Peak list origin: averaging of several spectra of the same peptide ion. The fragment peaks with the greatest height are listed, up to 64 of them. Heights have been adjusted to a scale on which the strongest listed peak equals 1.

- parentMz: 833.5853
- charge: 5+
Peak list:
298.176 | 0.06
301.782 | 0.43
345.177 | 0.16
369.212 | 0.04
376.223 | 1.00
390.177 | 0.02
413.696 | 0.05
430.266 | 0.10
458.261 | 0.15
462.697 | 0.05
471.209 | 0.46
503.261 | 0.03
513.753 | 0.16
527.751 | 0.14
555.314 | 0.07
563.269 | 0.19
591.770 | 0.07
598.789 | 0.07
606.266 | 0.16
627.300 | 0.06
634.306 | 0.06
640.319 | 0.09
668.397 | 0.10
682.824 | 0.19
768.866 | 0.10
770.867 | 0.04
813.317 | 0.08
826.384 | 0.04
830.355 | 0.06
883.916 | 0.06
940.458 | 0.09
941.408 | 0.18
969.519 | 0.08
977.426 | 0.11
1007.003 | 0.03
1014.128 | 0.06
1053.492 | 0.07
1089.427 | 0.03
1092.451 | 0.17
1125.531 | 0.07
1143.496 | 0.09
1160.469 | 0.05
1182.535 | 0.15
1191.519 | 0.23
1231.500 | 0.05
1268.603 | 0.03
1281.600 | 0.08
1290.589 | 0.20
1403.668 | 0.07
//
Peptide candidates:
- KPNYHADDIAAAC(+57.02)DTLHEFDLPEHLVVDFSHGNC(+57.02)QK	0.99
Mods: carbamidomethylation on C13 and carbamidomethylation on C34 | Elemental formula: C181H267N51O59S2 | Monoisotopic mass: 4162.8902 Da
Assigned peaks: 471.209 b8++; 1191.519 y10; 1290.589 y11; 563.269 b10++; 941.408 b8; 1092.451 y9; 606.266 y5; 527.751 b9++; 977.426 y8; 640.319 b5; 940.458 y16++; 1403.668 y12; 598.789 b11++; 1125.531 b10; 830.355 y7; 883.916 y15++; 634.306 b12++; 462.697 b8-NH3++; 413.696 b7++; 770.867 y13++; 826.384 b7; 503.261 b4

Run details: Source organism: Escherichia coli. Acquired with HCD fragmentation.